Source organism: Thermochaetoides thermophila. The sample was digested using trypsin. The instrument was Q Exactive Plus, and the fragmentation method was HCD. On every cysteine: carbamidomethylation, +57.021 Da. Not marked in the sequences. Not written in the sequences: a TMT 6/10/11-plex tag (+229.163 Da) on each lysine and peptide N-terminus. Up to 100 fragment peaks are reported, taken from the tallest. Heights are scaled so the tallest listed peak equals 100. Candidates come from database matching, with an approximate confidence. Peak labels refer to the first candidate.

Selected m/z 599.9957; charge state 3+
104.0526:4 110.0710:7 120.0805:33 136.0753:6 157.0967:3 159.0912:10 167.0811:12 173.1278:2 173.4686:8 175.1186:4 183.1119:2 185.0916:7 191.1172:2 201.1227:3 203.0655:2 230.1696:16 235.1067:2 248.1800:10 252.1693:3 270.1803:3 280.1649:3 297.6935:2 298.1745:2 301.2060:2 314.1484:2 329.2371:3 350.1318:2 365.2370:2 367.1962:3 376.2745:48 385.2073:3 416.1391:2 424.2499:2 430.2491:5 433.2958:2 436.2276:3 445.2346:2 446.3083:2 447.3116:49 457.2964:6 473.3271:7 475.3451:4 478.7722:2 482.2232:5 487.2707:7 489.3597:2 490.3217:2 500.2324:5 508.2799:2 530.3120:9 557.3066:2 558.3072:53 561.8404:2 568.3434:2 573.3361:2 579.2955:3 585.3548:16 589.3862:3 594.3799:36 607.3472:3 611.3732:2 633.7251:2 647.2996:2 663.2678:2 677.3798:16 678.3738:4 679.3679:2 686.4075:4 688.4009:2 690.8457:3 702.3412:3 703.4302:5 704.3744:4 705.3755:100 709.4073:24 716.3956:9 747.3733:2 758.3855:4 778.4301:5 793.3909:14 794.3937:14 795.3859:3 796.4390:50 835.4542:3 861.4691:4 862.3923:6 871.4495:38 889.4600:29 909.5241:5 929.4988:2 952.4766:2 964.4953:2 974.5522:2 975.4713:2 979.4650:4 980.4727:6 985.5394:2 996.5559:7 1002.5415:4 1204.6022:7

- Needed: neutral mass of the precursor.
  1796.965 Da = 3 × (m/z − 1.00728).

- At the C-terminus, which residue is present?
  K, lysine.

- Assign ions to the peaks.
    120.0805 imm. F
  157.0967 internal-PS-CO
  167.0811 internal-PS-H2O
  173.1278 internal-SI-CO
  183.1119 internal-SI-H2O
  185.0916 internal-PS
  201.1227 internal-SI
  203.0655 internal-SD
  230.1696 tag ion
  280.1649 internal-PSI-H2O
  297.6935 y3^2+
  298.1745 internal-PSI
  301.2060 b1
  350.1318 internal-SDF
  376.2745 y1
  385.2073 internal-PSIS
  430.2491 b2
  447.3116 y2
  487.2707 b3
  500.2324 internal-PSISD
  530.3120 a4
  558.3072 b4
  594.3799 y3
  647.2996 internal-PSISDF
  677.3798 a5
  705.3755 b5
  709.4073 y4
  778.4301 y5-H2O
  796.4390 y5
  861.4691 a7
  871.4495 b7-H2O
  889.4600 b7
  909.5241 y6
  974.5522 a8
  996.5559 y7
  1002.5415 b8
  1204.6022 b10

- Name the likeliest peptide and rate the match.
  1) AEGAFPSISDFAK	confident

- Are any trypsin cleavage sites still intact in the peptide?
  None were missed.

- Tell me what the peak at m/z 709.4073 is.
  You are looking at y4 at m/z 709.4073, which corresponds to the last 4 residues (DFAK), charge 1+.

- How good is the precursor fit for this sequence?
  We calculate m/z 599.9978, so the error is -3.4 ppm.

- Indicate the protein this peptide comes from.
  Cyclin-like domain-containing protein (CTHT_0069020, G0SH78, Chaetomium thermophilum), residues 146 to 158.